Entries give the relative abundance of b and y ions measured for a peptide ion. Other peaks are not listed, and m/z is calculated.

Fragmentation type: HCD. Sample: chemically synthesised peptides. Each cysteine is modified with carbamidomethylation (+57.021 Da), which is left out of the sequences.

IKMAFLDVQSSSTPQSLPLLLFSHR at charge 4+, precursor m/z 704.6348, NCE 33
175.119 92 y1
242.186 67 b2
273.643 25 y4^2+
312.178 18 y2
330.185 26 y5^2+
373.227 40 b3
386.727 19 y6^2+
399.210 118 y3
410.225 65 b7^2+
444.264 30 b4
459.760 16 b8^2+
469.942 90 y12^3+
491.795 125 y8^2+
546.278 247 y4
548.337 22 y9^2+
591.332 66 b5
591.853 24 y10^2+
659.362 225 y5
704.409 999 y12^2+
704.416 999 b6
753.387 27 b14^2+
754.933 86 y13^2+
772.446 127 y6
791.425 28 y21^3+
798.449 53 y14^2+
819.443 275 b7
841.965 79 y15^2+
885.481 154 y16^2+
918.512 136 b8
949.510 42 y17^2+
982.583 858 y8
1046.570 46 b9
1095.667 91 y9
1182.699 155 y10
1310.758 27 y11
1407.811 83 y12

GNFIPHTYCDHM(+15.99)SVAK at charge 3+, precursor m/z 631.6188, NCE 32
147.113 108 y1
172.072 669 b2
218.150 123 y2
317.218 27 y3
319.140 807 b3
344.676 26 y6^2+
402.189 11 y7^2+
404.250 69 y4
432.224 37 b4
482.205 50 y8^2+
551.286 43 y5
563.736 25 y9^2+
614.260 115 y10^2+
671.785 7 b11^2+
682.790 311 y11^2+
688.345 107 y6
731.316 999 y12^2+
767.383 11 b7
787.858 72 y13^2+
803.372 54 y7
861.392 30 y14^2+
963.402 54 y8
1126.466 105 y9
1227.513 195 y10
1364.572 16 y11
1461.625 12 y12

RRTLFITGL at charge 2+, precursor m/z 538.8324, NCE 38
132.102 539 y1
189.123 653 y2
264.174 98 b4^2+
290.171 371 y3
337.708 999 b5^2+
394.250 445 b6^2+
414.257 59 b3
444.774 307 b7^2+
460.782 148 y8^2+
473.285 531 b8^2+
527.341 88 b4
674.410 322 b5
787.494 112 b6

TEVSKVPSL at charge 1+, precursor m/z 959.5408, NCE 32
219.134 7 y2
231.098 295 b2
316.187 132 y3
330.166 236 b3
415.255 41 y4
417.198 218 b4
543.350 19 y5
545.293 255 b5
630.382 18 y6
644.361 999 b6
741.414 24 b7

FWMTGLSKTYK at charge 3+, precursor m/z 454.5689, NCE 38
147.113 716 y1
310.176 572 y2
313.679 65 y5^2+
334.155 449 b2
370.221 86 y6^2+
398.732 220 y7^2+
411.224 863 y3
449.256 307 y8^2+
514.776 45 y9^2+
539.319 347 y4
623.265 12 b5
626.351 999 y5
739.435 215 y6
796.456 938 y7
897.504 910 y8
1028.544 143 y9